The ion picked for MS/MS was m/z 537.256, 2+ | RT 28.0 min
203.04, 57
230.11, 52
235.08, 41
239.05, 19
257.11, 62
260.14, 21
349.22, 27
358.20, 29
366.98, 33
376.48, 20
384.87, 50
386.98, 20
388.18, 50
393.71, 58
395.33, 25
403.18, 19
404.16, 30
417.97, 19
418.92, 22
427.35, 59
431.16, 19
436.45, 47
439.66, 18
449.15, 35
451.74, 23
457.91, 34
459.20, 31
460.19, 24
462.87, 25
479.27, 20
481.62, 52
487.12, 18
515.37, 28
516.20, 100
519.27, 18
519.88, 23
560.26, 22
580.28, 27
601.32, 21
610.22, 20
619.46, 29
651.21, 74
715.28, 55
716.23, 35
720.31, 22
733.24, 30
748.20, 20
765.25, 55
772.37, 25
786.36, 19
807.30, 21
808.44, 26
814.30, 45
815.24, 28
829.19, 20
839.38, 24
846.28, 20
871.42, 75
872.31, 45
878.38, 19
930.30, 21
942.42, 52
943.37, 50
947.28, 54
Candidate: SM(ox)TQHNVGAL
Certainty: very strong
Alternative assignments: none close
Mods: oxidation on M2 | Calculated mass: 1072.4971 Da | Share of listed intensity explained: 23% | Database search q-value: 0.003 | Precursor neutral mass: 1072.497 Da
What each peak is: 203.04 = y2; 260.14 = y3; 610.22 = y6; 839.38 = y8; 235.08 = b2; 601.32 = b5; 715.28 = b6; 814.30 = b7; 871.42 = b8; 942.42 = b9; 786.36 = a7; 815.24 = b7+i; 872.31 = b8+i

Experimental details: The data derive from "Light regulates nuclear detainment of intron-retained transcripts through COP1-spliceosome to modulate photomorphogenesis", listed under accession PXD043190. The sample was obtained from Arabidopsis thaliana. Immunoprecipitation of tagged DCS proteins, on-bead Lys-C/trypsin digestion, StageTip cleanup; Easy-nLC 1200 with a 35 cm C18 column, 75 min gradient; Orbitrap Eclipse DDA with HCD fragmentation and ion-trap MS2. Peptides were produced with trypsin as the protease. Precursors were fragmented using HCD. Fragment tolerance: 0.5 m/z.